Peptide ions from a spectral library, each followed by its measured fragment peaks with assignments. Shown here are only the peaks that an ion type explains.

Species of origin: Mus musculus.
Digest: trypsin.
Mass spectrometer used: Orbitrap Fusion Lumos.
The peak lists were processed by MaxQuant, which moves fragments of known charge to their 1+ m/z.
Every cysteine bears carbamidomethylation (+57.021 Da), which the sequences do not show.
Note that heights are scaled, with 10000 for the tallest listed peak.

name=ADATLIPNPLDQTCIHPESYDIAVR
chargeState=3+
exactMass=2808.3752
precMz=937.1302
#mz|Relative|Ion
175.119|311|y1
212.103|426|int. PN
341.147|633|b4-H2O
359.157|310|b4
454.231|1299|b5-H2O
458.309|385|y4
472.242|861|b5
537.266|351|int. PNPLD
567.318|305|b6-H2O
823.438|303|y7
844.901|290|y14^2+
902.436|434|y15^2+
1049.527|3545|y9
1064.498|433|y18^2+
1104.522|378|y19-NH3^2+
1176.545|1086|b21^2+
1186.589|1697|y10
1276.632|363|y22^2+
1299.669|360|y11
1459.715|352|y12
1560.757|371|y13
2013.970|3726|y17
2225.064|10000|y19
$$$$
Reliability: high, 99%

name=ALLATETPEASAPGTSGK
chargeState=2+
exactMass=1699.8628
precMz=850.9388
#mz|Relative|Ion
157.134|1118|a2
173.092|306|int. AT
185.128|2113|b2
213.087|276|int. TE-H2O
231.098|386|int. TE
268.166|518|int. LAT-H2O
284.124|459|int. ATE-H2O
286.177|396|int. LAT
291.167|446|y3
298.140|470|int. PEA
298.213|2544|b3
302.135|246|int. ATE
314.136|232|int. TET-H2O
332.146|293|int. TET
369.252|521|b4
385.172|548|int. PEAS
392.215|283|y4
403.183|306|int. ATET
449.237|235|y5
452.288|384|b5-H2O
456.208|439|int. PEASA
470.300|359|b5
528.281|998|y6-H2O
546.289|9712|y6
581.331|548|b6-H2O
617.326|1355|y7
682.377|703|b7-H2O
693.328|236|y15-H2O^2+
700.387|360|b7
704.358|1104|y8
775.395|1307|y9
904.439|469|y10
983.481|703|y11-H2O
1001.489|10000|y11
1084.526|379|y12-H2O
1102.536|3625|y12
1213.569|474|y13-H2O
1231.577|1702|y13
1314.618|436|y14-H2O
1332.624|2467|y14
1385.648|390|y15-H2O
1403.659|1174|y15
$$$$
Reliability: high, 99%

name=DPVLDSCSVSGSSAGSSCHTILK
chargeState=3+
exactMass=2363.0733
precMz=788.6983
#mz|Relative|Ion
169.133|864|int. PV-CO
185.092|2310|a2
197.129|1049|int. PV
213.087|4478|b2
216.099|697|int. SAG
229.119|723|int. LD
260.195|1178|y2
294.142|909|b3-H2O
312.156|7064|b3
373.281|1233|y3
425.240|2765|b4
474.331|1193|y4
501.752|673|y9^2+
540.266|1643|b5
696.327|1364|y14^2+
771.424|981|y6
858.437|1122|y7
912.910|935|y18^2+
945.485|1567|y8
1002.505|7983|y9
1073.539|3519|y10
1160.572|4320|y11
1247.587|1314|y12
1304.626|4467|y13
1373.640|1119|y14-H2O
1391.660|10000|y14
1939.853|3473|y19
2052.936|3401|y20
$$$$
Reliability: high, 99%